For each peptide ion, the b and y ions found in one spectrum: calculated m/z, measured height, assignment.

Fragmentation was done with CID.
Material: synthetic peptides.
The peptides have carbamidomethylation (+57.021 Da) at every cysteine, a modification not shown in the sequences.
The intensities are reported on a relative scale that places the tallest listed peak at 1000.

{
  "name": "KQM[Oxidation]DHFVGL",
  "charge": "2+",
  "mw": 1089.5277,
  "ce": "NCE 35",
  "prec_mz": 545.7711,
  "peaks": {"189.123": [40, "y2"], "288.192": [60, "y3"], "328.645": [70, "b5 2+"], "402.179": [520, "b6 2+"], "404.196": [30, "b3"], "417.694": [10, "y7 2+"], "435.260": [40, "y4"], "451.713": [1000, "b7 2+"], "480.224": [470, "b8 2+"], "481.724": [30, "y8 2+"], "519.223": [80, "b4"], "572.319": [40, "y5"], "656.282": [150, "b5"], "687.346": [10, "y6"], "803.350": [150, "b6"], "834.381": [30, "y7"], "902.419": [40, "b7"], "959.440": [10, "b8"], "962.440": [50, "y8"]}
}

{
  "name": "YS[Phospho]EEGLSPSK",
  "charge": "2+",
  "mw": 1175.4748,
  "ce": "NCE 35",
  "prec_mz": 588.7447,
  "peaks": {"234.145": [50, "y2"], "331.069": [540, "b2"], "359.193": [20, "y7 2+"], "418.230": [1000, "y4"], "460.112": [80, "b3"], "507.213": [30, "y9 2+"], "531.314": [430, "y5"], "646.176": [10, "b5"], "717.378": [120, "y7"], "759.260": [120, "b6"], "846.292": [230, "b7"], "943.344": [460, "b8"], "1013.419": [40, "y9"], "1030.376": [20, "b9"]}
}

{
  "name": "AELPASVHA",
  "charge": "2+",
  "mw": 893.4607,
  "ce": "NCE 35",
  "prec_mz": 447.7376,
  "peaks": {"201.087": [360, "b2"], "227.114": [30, "y2"], "242.629": [30, "y5 2+"], "291.156": [70, "y6 2+"], "314.171": [420, "b3"], "326.182": [10, "y3"], "347.698": [410, "y7 2+"], "403.214": [810, "b8 2+"], "411.224": [150, "b4"], "412.219": [230, "y8 2+"], "413.214": [30, "y4"], "482.261": [30, "b5"], "484.251": [20, "y5"], "569.293": [20, "b6"], "581.304": [1000, "y6"], "668.361": [20, "b7"], "694.388": [350, "y7"], "805.420": [30, "b8"]}
}

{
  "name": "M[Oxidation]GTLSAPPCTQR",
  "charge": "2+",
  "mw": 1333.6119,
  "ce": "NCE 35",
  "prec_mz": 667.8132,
  "peaks": {"205.064": [20, "b2"], "306.112": [30, "b3"], "379.684": [10, "y6 2+"], "404.225": [20, "y3"], "419.196": [30, "b4"], "506.228": [40, "b5"], "577.265": [210, "b6"], "661.309": [30, "y5"], "758.361": [1000, "y6"], "829.398": [180, "y7"], "916.431": [190, "y8"], "931.401": [20, "b9"], "1029.515": [70, "y9"], "1130.562": [20, "y10"], "1160.507": [20, "b11"]}
}

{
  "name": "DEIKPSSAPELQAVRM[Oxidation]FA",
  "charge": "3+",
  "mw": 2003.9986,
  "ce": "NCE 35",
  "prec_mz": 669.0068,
  "peaks": {"237.123": [20, "y2"], "245.077": [10, "b2"], "358.161": [20, "b3"], "384.159": [40, "y3"], "419.716": [20, "y7 2+"], "476.258": [20, "y8 2+"], "486.256": [20, "b4"], "527.756": [40, "b10 2+"], "540.260": [160, "y4"], "584.298": [140, "b11 2+"], "589.305": [90, "y10 2+"], "624.824": [130, "y11 2+"], "639.328": [300, "y5"], "648.328": [120, "b12 2+"], "683.846": [160, "b13 2+"], "710.365": [110, "y6"], "711.856": [50, "y13 2+"], "733.380": [120, "b14 2+"], "757.373": [10, "b7"], "760.382": [20, "y14 2+"], "811.431": [300, "b15 2+"], "824.430": [10, "y15 2+"], "828.410": [90, "b8"], "838.424": [80, "y7"], "880.972": [20, "y16 2+"], "884.949": [1000, "b16 2+"], "958.483": [70, "b17 2+"], "1054.505": [50, "b10"], "1167.589": [30, "b11"]}
}

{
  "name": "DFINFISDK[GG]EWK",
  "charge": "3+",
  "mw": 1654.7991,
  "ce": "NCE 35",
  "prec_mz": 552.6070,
  "peaks": {"263.103": [90, "b2"], "333.192": [20, "y2"], "376.187": [20, "b3"], "410.203": [10, "y5 2+"], "453.719": [70, "y6 2+"], "462.235": [30, "y3"], "510.261": [30, "y7 2+"], "583.796": [30, "y8 2+"], "637.298": [20, "b5"], "640.817": [310, "y9 2+"], "697.359": [1000, "y10 2+"], "906.432": [30, "y6"]}
}

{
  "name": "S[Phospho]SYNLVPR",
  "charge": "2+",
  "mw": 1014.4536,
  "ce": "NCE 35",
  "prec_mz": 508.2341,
  "peaks": {"175.119": [50, "y1"], "255.038": [40, "b2"], "272.172": [1000, "y2"], "371.240": [570, "y3"], "381.219": [40, "y6 2+"], "418.101": [20, "b3"], "484.324": [100, "y4"], "532.144": [20, "b4"], "598.367": [120, "y5"], "645.228": [200, "b5"], "744.296": [130, "b6"], "761.430": [60, "y6"]}
}

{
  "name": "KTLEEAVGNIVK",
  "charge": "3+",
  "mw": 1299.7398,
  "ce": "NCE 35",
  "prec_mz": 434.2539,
  "peaks": {"147.113": [40, "y1"], "246.181": [40, "y2"], "265.668": [30, "y5 2+"], "301.163": [40, "b5 2+"], "315.203": [240, "y6 2+"], "336.682": [220, "b6 2+"], "343.234": [10, "b3"], "350.721": [110, "y7 2+"], "359.265": [10, "y3"], "386.216": [420, "b7 2+"], "415.243": [130, "y8 2+"], "472.277": [60, "b4"], "473.308": [70, "y4"], "528.290": [80, "b10 2+"], "530.330": [1000, "y5"], "577.824": [160, "b11 2+"], "586.830": [10, "y11 2+"], "601.319": [190, "b5"], "629.398": [270, "y6"], "672.356": [510, "b6"], "700.435": [40, "y7"], "771.425": [20, "b7"]}
}

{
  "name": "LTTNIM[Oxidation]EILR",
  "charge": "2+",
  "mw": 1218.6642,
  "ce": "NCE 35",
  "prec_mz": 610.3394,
  "peaks": {"175.119": [120, "y1"], "215.139": [110, "b2"], "288.203": [220, "y2"], "316.187": [20, "b3"], "339.186": [20, "y5 2+"], "395.728": [30, "y6 2+"], "401.287": [140, "y3"], "430.230": [110, "b4"], "452.750": [90, "y7 2+"], "503.273": [1000, "y8 2+"], "530.330": [230, "y4"], "543.314": [220, "b5"], "553.797": [280, "y9 2+"], "677.365": [720, "y5"], "690.349": [80, "b6"], "790.449": [300, "y6"], "819.392": [80, "b7"], "904.492": [260, "y7"], "932.476": [120, "b8"], "1005.540": [550, "y8"], "1045.560": [470, "b9"], "1106.587": [40, "y9"]}
}

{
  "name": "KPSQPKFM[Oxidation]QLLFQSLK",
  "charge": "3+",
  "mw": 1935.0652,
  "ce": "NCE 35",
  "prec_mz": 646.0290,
  "peaks": {"226.155": [68, "b2"], "260.197": [34, "y2"], "311.682": [34, "y5 2+"], "313.187": [17, "b3"], "347.229": [51, "y3"], "407.235": [17, "b7 2+"], "424.766": [85, "y7 2+"], "441.246": [51, "b4"], "475.287": [51, "y4"], "480.752": [68, "b8 2+"], "538.298": [68, "b5"], "544.781": [85, "b9 2+"], "562.313": [51, "y9 2+"], "601.324": [136, "b10 2+"], "622.356": [271, "y5"], "635.847": [85, "y10 2+"], "657.866": [68, "b11 2+"], "666.393": [102, "b6"], "699.894": [51, "y11 2+"], "731.400": [102, "b12 2+"], "735.440": [254, "y6"], "748.421": [458, "y12 2+"], "795.429": [102, "b13 2+"], "812.450": [373, "y13 2+"], "813.462": [136, "b7"], "838.945": [119, "b14 2+"], "848.524": [186, "y7"], "855.966": [271, "y14 2+"], "895.487": [203, "b15 2+"], "904.492": [1000, "y15 2+"], "960.497": [34, "b8"], "976.583": [85, "y8"], "1123.618": [34, "y9"], "1270.686": [17, "y10"], "1495.834": [17, "y12"]}
}

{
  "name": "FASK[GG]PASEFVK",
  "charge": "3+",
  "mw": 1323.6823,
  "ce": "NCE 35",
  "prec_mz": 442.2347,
  "peaks": {"147.113": [20, "y1"], "219.113": [330, "b2"], "246.181": [30, "y2"], "261.650": [10, "y4 2+"], "274.645": [170, "b4 2+"], "305.166": [90, "y5 2+"], "306.145": [40, "b3"], "323.171": [50, "b5 2+"], "340.684": [30, "y6 2+"], "358.690": [130, "b6 2+"], "389.211": [780, "y7 2+"], "393.250": [140, "y3"], "402.206": [80, "b7 2+"], "510.280": [60, "y8 2+"], "522.292": [90, "y4"], "540.261": [30, "b9 2+"], "548.283": [390, "b4"], "553.796": [1000, "y9 2+"], "589.796": [270, "b10 2+"], "609.324": [410, "y5"], "680.361": [130, "y6"], "716.373": [30, "b6"], "777.414": [320, "y7"]}
}

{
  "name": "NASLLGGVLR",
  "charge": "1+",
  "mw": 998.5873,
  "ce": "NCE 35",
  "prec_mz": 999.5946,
  "peaks": {"288.203": [66, "y2"], "386.203": [211, "b4"], "387.271": [79, "y3"], "444.293": [342, "y4"], "499.287": [447, "b5"], "501.314": [540, "y5"], "556.309": [118, "b6"], "613.330": [382, "b7"], "614.398": [553, "y6"], "712.399": [1000, "b8"], "727.482": [645, "y7"], "814.515": [803, "y8"], "825.483": [395, "b9"], "885.552": [619, "y9"]}
}

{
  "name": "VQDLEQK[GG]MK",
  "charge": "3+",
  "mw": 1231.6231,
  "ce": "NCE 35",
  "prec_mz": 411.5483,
  "peaks": {"147.113": [100, "y1"], "228.134": [270, "b2"], "260.649": [170, "y3 2+"], "278.153": [670, "y2"], "324.679": [290, "y4 2+"], "343.161": [220, "b3"], "389.200": [100, "y5 2+"], "445.742": [260, "y6 2+"], "456.245": [420, "b4"], "478.246": [460, "b7 2+"], "503.255": [1000, "y7 2+"], "520.291": [810, "y3"], "543.766": [40, "b8 2+"], "567.285": [300, "y8 2+"], "585.288": [290, "b5"], "648.350": [340, "y4"], "713.346": [80, "b6"], "777.392": [40, "y5"]}
}